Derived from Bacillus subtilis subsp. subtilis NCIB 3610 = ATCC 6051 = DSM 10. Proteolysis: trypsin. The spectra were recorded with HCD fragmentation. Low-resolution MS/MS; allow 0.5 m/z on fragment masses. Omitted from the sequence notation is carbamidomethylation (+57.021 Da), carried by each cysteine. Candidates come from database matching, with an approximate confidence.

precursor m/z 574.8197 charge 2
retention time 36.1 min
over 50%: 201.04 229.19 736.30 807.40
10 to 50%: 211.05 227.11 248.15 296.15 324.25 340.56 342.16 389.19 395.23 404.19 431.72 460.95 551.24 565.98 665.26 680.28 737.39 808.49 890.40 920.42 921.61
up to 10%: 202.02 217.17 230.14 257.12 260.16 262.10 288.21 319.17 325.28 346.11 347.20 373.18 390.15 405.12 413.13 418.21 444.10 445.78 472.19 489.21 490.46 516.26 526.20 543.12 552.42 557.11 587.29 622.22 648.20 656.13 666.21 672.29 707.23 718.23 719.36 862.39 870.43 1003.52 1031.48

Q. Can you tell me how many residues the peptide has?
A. Number of residues: 11.

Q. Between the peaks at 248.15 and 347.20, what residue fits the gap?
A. A residue mass of 99.07, that of valine (V), matches the observed gap of 99.05.

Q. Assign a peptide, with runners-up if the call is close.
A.
1. EVIAANFGVTK: 99%

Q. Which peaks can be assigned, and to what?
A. 248.15 (y2); 347.20 (y3); 404.19 (y4); 551.24 (y5); 665.26 (y6); 736.30 (y7); 807.40 (y8); 920.42 (y9); 460.95 (y9^2+); 229.19 (b2); 342.16 (b3); 413.13 (b4); 648.20 (y6-17); 719.36 (y7-17); 211.05 (b2-18); 201.04 (a2); 324.25 (y6-18^2+ or b3-18); 395.23 (b4-18 or y8-18^2+); 565.98 (prec-18^2+); 405.12 (y4 isotope); 552.42 (y5 isotope); 666.21 (y6 isotope); 737.39 (y7 isotope); 808.49 (y8 isotope); 921.61 (y9 isotope)